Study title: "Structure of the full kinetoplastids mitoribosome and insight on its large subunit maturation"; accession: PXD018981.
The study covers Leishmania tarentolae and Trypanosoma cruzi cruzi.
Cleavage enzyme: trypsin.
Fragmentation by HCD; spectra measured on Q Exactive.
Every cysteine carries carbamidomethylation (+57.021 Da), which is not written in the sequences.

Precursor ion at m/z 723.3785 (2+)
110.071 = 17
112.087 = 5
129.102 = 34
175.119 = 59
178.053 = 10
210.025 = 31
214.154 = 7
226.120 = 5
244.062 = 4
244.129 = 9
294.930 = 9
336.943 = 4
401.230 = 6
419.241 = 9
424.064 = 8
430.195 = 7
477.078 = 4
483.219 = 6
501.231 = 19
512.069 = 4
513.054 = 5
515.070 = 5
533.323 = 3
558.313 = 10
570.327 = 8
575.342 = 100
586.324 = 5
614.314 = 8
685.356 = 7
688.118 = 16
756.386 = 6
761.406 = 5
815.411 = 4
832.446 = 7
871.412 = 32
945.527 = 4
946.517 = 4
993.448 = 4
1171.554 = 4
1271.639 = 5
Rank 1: DADKALAADPFRR
Estimated probability: 99%
Formula: C62H100N20O20
Calculated monoisotopic mass: 1444.7423 Da
Explained intensity: 61%
Bond coverage: 7 of 12
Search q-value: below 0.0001
Peak assignments: 175.119 = y1 +R, 575.342 = y4 +PFR, 761.406 = y6 +AD, 832.446 = y7 +A, 945.527 = y8 +L, 430.195 = b4, 501.231 = b5 +A, 614.314 = b6 +L, 685.356 = b7 +A, 756.386 = b8 +A, 871.412 = b9 +D, 1271.639 = b12 +PFR, 558.313 = y4-NH3, 815.411 = y7-NH3, 483.219 = b5-H2O, 586.324 = a6, 244.129 = internal-DK, 401.230 = internal-PFR, 112.087 = imm. R-NH3